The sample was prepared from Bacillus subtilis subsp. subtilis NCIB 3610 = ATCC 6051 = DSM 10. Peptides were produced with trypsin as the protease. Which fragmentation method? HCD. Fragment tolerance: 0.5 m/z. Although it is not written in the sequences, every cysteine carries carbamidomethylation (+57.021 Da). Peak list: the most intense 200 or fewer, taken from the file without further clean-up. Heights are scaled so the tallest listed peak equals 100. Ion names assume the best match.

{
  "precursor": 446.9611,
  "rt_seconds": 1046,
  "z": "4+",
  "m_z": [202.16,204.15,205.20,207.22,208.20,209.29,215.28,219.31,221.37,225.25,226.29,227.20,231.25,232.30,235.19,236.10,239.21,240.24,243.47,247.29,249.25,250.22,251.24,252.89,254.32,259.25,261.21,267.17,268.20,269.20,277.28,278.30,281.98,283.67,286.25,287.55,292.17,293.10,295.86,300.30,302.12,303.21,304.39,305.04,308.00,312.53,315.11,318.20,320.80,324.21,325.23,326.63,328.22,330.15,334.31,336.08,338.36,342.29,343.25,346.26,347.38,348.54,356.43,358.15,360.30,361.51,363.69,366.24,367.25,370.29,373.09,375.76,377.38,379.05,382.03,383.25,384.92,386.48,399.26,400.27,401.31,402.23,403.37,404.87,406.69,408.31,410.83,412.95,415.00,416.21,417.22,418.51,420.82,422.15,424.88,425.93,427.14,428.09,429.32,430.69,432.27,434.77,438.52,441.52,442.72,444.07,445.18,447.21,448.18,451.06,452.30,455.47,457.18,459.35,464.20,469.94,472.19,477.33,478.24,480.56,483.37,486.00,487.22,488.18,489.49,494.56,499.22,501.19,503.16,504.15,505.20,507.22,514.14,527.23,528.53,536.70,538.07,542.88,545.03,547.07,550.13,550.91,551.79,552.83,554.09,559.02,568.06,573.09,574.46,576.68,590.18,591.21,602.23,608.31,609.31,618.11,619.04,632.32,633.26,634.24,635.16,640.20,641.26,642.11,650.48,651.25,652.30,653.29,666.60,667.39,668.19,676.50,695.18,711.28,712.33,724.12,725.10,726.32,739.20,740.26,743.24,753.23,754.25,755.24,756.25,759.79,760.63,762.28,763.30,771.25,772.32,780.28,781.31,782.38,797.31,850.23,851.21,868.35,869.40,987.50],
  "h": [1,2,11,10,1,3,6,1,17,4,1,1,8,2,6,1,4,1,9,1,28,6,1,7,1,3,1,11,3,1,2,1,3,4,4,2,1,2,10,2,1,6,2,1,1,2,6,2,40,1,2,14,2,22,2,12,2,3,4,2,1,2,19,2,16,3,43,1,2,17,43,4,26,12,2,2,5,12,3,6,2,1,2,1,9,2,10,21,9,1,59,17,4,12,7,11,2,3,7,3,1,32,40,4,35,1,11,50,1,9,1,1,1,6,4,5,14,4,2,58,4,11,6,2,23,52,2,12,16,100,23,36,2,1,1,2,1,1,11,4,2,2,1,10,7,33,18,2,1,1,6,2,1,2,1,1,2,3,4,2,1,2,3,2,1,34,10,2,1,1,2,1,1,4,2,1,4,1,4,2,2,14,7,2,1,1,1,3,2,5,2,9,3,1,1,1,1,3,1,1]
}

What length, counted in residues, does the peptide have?
15 residues long.

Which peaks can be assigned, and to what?
303.21 → y2 +QR
360.30 → y3 +G
417.22 → y4 +G
504.15 → y5 +S
651.25 → y6 +F
780.28 → y7 +E
552.83 → y14+++
267.17 → b2 +EH
771.25 → b6
868.35 → b7 +P
434.77 → b7++
503.16 → b8++ +H
336.08 → b8+++
568.06 → b9++ +E
379.05 → b9+++
753.23 → b6-H2O
442.72 → prec-H2O++++
505.20 → y5 isotope
652.30 → y6 isotope
772.32 → b6 isotope
781.31 → y7 isotope
869.40 → b7 isotope

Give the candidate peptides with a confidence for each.
- EHANRYPHEFSGGQR 99%

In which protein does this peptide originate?
Oligopeptide transport ATP-binding protein OppF (oppF, P24137), residues 142 to 156.

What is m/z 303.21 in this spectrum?
At m/z 303.21: y2, corresponding to the last 2 residues (QR), charge 1+.

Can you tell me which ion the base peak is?
You are looking at y5 at m/z 504.15, which corresponds to the last 5 residues (SGGQR), charge 1+.

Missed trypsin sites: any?
1, located after R5.